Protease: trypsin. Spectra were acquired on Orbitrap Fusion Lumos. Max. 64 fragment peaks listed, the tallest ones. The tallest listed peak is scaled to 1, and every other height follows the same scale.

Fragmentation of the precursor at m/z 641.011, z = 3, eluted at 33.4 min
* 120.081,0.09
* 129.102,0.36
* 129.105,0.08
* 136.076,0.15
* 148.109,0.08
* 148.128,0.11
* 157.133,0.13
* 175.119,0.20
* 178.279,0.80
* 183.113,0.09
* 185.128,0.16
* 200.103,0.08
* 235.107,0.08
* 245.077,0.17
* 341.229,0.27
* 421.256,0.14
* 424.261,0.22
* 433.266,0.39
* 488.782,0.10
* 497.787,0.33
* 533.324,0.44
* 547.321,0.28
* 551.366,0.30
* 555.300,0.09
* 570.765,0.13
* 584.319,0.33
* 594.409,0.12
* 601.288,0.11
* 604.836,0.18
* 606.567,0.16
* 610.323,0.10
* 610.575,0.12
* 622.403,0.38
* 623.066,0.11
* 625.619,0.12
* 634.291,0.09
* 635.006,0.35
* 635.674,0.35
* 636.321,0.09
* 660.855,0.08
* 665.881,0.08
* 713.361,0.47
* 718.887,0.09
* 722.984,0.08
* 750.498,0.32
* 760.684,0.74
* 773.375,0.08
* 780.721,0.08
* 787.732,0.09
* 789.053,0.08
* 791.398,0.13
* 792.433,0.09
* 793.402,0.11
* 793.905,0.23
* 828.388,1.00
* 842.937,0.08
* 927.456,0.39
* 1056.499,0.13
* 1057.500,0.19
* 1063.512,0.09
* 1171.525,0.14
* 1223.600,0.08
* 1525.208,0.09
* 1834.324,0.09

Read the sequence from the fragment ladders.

The precursor ion at m/z 641.011 carries charge 3+, so its neutral mass is 1920.011 Da.

Stepping through the y ions from the C-terminus, beginning from water plus a proton (19.018):
y1 175.119: +156.101 = R
y3 421.256: +246.137 = a mass that would fit F + V
y4 584.319: +163.063 = Y
y5 713.361: +129.042 = E
y6 828.388: +115.027 = D
y7 927.456: +99.068 = V
y8 1056.499: +129.043 = E
y9 1171.525: +115.026 = D
From the last y ion up to MH+: 749.49 = a stretch of undetermined residues

b ladder, read from the N-terminal end, beginning with a proton (1.007):
b2 185.128: +184.121 = a mass that would fit A + L/I
b3 341.229: +156.101 = R
b5 551.366: +210.137 = a mass that would fit L/I + P
b6 622.403: +71.037 = A
b7 750.498: +128.095 = K

These singly charged ions give only part of the sequence: <gap 184.121>R<gap 210.137>AKDEVDEY<gap 246.137>R.

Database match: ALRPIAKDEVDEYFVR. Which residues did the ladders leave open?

AL accounts for the 184.121 gap (calc. 184.121).
PI accounts for the 210.137 gap (calc. 210.137).
FV accounts for the 246.137 gap (calc. 246.137).
The peptide's calculated mass is 1920.011 Da.

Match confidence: confident
Annotated peaks: y1 = 175.12, y3 = 421.26, y4 = 584.32, y5 = 713.36, y6 = 828.39, y7 = 927.46, y8 = 1056.50, y9 = 1171.53, b2 = 185.13, b3 = 341.23, b5 = 551.37, b6 = 622.40, b7 = 750.50, b8(2+) = 433.27, b9(2+) = 497.79, b10(2+) = 547.32, b11(2+) = 604.84, b8-H2O(2+) = 424.26, b9-H2O(2+) = 488.78, a2 = 157.13, a6 = 594.41, p-H2O(3+) = 635.01, int(DE) = 245.08, imm F = 120.08, imm Y = 136.08